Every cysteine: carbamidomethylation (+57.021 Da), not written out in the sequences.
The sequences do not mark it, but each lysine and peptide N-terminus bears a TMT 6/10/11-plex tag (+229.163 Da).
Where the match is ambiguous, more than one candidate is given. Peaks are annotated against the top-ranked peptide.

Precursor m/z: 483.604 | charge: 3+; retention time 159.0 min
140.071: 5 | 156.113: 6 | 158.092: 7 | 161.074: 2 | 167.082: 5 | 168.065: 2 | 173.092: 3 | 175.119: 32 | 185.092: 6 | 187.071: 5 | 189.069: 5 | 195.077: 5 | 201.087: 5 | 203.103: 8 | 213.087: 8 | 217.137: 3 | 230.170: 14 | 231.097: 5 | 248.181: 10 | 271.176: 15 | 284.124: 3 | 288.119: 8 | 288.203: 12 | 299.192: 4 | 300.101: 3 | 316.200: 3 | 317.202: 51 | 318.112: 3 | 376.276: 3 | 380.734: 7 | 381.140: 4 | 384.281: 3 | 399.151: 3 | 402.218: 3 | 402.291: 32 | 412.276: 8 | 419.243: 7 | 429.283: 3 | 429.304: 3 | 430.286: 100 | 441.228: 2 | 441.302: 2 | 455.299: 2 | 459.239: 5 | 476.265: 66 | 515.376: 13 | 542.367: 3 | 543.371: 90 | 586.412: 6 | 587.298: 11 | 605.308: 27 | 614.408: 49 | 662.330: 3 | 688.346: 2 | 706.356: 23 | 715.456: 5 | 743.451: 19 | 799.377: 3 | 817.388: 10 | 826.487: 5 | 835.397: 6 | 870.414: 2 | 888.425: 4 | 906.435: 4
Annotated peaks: 175.119 y1, 288.203 y2, 419.243 y3, 476.265 y4, 605.308 y5, 706.356 y6, 835.397 y7, 906.435 y8, 317.202 b1, 430.286 b2, 543.371 b3, 614.408 b4, 743.451 b5, 158.092 y1-NH3, 271.176 y2-NH3, 402.218 y3-NH3, 459.239 y4-NH3, 587.298 y5-H2O, 688.346 y6-H2O, 817.388 y7-H2O, 888.425 y8-H2O, 412.276 b2-H2O, 826.487 b6-H2O, 402.291 a2, 515.376 a3, 586.412 a4, 715.456 a5, 161.074 int(GM-CO), 173.092 int(AE-CO), 187.071 int(EG), 189.069 int(GM), 201.087 int(AE), 203.103 int(ET-CO), 213.087 int(ET-H2O), 231.097 int(ET), 288.119 int(TEG), 300.101 int(EGM-H2O), 318.112 int(EGM), 230.170 tag ion
Leading candidate: SILAETEGMLR, near certain, 99%
Elemental formula: C59[13C]4H110N15[15N]O20S | Theoretical neutral mass: 1447.7908 Da | Bonds covered: 10 of 10 | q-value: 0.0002 | Protein: Ribosome-binding protein 1 (RRBP1, Q9P2E9) | Neutral mass: 1447.790 Da | Residues the ladder does not order: none

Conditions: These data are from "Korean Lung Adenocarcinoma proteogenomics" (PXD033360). The origin of the sample is Homo sapiens. The sample: material: lung tissue; clinical group: never-smoker lung adenocarcinoma without EGFR or ALK alteration; extract: tryptic peptides, high-pH reversed-phase fraction, global proteome; fraction: 19. The peptides come from proteins digested with trypsin. Fragmentation by HCD; spectra measured on Q Exactive.